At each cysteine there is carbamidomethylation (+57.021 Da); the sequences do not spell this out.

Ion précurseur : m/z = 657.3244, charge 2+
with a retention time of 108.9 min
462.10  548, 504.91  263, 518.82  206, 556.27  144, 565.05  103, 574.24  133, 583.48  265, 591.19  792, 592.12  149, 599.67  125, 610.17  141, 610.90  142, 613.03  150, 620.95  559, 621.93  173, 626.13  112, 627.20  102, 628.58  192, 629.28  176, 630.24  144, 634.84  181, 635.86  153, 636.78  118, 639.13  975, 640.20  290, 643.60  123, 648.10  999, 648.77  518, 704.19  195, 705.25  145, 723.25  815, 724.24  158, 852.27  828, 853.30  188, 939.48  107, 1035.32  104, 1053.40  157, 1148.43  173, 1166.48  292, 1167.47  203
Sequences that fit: no peptide assigned

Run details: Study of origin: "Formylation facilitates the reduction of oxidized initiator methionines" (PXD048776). Biological source: Escherichia coli. The sample: method: C18 nanoLC, Orbitrap Fusion Lumos, positive mode, DDA CID. Digestion was done with trypsin. Ion dissociation was performed by CID. Fragment masses are of low resolution, good to about 0.5 m/z.